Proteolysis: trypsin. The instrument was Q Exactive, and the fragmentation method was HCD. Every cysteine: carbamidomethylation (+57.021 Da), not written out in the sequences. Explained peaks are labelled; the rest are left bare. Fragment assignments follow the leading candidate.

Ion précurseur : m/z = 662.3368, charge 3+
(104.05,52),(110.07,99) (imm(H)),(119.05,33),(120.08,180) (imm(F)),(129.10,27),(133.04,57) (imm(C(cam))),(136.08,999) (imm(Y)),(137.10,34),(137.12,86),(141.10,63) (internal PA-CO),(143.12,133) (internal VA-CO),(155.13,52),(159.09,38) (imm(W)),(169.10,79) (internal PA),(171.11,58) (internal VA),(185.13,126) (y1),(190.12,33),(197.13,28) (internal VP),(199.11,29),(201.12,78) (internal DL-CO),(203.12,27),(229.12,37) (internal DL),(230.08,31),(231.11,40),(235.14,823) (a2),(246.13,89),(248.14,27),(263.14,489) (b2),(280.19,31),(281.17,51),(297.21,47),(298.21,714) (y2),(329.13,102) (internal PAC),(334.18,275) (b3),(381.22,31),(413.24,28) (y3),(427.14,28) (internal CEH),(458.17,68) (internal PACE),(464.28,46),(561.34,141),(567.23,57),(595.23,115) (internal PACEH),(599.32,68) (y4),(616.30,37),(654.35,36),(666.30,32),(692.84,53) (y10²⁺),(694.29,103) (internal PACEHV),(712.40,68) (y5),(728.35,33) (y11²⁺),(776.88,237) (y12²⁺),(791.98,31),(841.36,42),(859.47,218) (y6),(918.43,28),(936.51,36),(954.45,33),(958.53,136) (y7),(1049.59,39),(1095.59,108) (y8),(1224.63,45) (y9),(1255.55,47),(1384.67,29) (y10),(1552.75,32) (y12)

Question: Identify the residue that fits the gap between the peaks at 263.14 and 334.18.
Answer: Gap 71.04: alanine (A), residue mass 71.04.

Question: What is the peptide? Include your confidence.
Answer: YVAVPACEHVFIWDLR[Label:13C(6)15N(4)] (confidence 99%)

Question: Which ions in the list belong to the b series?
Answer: b2 and b3.

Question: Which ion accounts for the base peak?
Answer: m/z 136.08 is labelled imm(Y), which refers to the immonium ion of tyrosine.

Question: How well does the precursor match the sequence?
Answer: Compared with the calculated m/z (662.3374), the error amounts to -0.9 ppm.

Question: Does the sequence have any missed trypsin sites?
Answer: Missed sites: 0.